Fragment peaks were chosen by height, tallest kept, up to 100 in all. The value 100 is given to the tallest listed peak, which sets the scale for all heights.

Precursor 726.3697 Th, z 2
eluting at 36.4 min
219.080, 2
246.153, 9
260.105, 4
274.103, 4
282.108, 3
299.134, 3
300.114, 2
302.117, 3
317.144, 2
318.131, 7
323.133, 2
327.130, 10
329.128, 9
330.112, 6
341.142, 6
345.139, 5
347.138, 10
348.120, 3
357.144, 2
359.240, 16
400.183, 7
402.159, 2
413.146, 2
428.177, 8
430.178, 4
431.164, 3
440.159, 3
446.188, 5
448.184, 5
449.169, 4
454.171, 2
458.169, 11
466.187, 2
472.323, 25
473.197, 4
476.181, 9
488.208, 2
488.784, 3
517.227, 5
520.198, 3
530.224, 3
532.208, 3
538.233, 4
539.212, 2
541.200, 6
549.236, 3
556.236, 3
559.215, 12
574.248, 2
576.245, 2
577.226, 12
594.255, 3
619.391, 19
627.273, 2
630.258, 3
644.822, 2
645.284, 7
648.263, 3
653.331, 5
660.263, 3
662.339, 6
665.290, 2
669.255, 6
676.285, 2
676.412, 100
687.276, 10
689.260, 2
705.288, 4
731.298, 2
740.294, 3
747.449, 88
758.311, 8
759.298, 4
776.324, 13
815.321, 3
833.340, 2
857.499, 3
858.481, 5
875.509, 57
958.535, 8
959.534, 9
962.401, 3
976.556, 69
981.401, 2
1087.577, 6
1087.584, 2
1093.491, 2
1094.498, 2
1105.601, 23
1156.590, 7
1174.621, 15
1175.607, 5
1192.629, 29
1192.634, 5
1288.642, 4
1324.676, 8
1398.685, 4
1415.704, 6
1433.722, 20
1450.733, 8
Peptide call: GAMSETQAGFLIAR
Confidence: 0.99
PTMs: none
Intensity explained: 70%
Cleavages seen: 11 of 13
Source protein: TolQ protein (tolQ, A0A0H3CBC4)
Residues: 101-114
Observed mass: 1450.725 Da
Order not shown by the fragments: G1-A2, A13-R14
Peak annotations: internal MS at 219.080; y2 at 246.153; b3 at 260.105; internal SET at 318.131; b4-H2O at 329.128; internal MSE-H2O at 330.112; b4 at 347.138; internal MSE at 348.120; y3 at 359.240; internal SETQ at 446.188; a5 at 448.184; internal MSET at 449.169; b5-H2O at 458.169; y4 at 472.323; b5 at 476.181; y9++ at 488.784; a6 at 549.236; b6-H2O at 559.215; b6 at 577.226; y5 at 619.391; y12-H2O++ at 653.331; y12++ at 662.339; y6 at 676.412; b7-H2O at 687.276; b7 at 705.288; y7 at 747.449; b8-H2O at 758.311; b8-NH3 at 759.298; b8 at 776.324; b9 at 833.340; y8-NH3 at 858.481; y8 at 875.509; y9-NH3 at 959.534; b10-H2O at 962.401; y9 at 976.556; y10-H2O at 1087.584; b11 at 1093.491; b11 M+1 at 1094.498; y10 at 1105.601; y11-H2O at 1174.621; y11-NH3 at 1175.607; y11 at 1192.634

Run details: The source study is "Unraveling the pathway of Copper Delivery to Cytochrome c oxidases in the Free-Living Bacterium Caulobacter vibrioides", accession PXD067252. Species: Caulobacter vibrioides NA1000. Sample conditions: strain: NA1000; material: whole cells. Protease for the digest: trypsin. For these measurements the instrument was timsTOF Pro.